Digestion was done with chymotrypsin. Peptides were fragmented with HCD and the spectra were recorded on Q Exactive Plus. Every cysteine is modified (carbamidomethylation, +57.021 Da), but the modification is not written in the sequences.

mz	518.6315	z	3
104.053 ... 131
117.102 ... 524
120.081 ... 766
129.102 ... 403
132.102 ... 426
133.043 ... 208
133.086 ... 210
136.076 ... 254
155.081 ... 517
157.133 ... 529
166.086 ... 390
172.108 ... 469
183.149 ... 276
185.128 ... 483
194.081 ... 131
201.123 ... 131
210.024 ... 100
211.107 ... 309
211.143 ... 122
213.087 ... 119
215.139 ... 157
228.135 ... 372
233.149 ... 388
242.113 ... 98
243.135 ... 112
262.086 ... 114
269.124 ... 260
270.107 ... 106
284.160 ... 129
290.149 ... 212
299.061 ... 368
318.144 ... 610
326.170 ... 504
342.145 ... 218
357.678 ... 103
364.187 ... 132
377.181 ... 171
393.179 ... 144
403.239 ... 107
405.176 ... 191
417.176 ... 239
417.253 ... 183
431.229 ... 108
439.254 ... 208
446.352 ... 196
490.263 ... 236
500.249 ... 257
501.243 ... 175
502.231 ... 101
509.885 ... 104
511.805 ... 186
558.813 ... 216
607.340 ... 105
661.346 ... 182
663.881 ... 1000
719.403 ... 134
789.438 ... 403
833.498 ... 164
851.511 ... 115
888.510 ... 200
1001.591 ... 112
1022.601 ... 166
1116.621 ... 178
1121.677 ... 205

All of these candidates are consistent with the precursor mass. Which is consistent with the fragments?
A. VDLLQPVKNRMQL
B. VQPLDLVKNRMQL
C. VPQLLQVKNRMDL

B, which is VQPLDLVKNRMQL. The matched b and y ions number 4 for A, 9 for B and 3 for C.

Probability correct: 0.99
Fragment assignments:
y1+ 132.102
y5+ 661.346
y6+ 789.438
y7+ 888.510
y8+ 1001.591
y9+ 1116.621
y9++ 558.813
y11++ 663.881
b2+ 228.135
y2-NH3+ 243.135
y12-NH3++ 719.403
b2-NH3+ 211.107
internal PLD 326.170
internal PLDL 439.254
Imm-M 104.053